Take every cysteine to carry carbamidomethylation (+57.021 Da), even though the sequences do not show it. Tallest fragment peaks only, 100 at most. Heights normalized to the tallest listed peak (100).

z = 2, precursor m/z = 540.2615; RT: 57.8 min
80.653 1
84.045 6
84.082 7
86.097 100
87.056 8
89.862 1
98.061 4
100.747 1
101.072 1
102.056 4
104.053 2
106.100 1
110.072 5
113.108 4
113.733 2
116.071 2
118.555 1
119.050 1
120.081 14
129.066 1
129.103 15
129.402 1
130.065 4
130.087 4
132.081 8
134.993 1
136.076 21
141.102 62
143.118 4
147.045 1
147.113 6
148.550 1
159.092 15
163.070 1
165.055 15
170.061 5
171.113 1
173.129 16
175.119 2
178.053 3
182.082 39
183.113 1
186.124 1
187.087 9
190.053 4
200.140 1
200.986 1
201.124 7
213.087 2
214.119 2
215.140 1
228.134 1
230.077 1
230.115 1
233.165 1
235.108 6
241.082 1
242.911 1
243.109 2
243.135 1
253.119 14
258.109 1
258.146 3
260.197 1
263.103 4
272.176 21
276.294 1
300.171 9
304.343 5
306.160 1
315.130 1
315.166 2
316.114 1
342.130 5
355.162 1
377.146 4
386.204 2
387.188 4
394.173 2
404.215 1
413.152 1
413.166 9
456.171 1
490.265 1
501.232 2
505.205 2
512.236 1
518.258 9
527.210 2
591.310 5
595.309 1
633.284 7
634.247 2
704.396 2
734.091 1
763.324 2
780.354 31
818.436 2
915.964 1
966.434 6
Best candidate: IWFDNQEK
Posterior probability: 99%
Runners-up: none close
PTMs: none
Elemental formula: C50H70N12O15
Precursor error: +0.1 ppm
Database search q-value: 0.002
Measured neutral mass: 1078.508 Da
Stretches of unproven order: Q6-E7
Annotation: 84.05 (immonium E-H2O) | 84.08 (immonium K-NH3) | 86.10 (immonium L/I) | 87.06 (immonium N) | 101.07 (immonium Q) | 102.06 (immonium E) | 120.08 (immonium F) | 129.10 (y_1-H2O) | 130.09 (y_1-NH3) | 147.11 (y_1) | 159.09 (immonium W) | 258.15 (y_2-H2O) | 272.18 (a_2) | 300.17 (b_2) | 377.15 (int(FDN)) | 386.20 (y_3-H2O) | 387.19 (y_3-NH3) | 404.22 (y_3) | 501.23 (y_4-NH3) | 505.21 (int(FDNQ)) | 518.26 (y_4) | 633.28 (y_5) | 763.32 (y_6-NH3) | 780.35 (y_6) | 966.43 (y_7)

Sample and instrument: Digestion: trypsin. Note that the instrument was Q Exactive.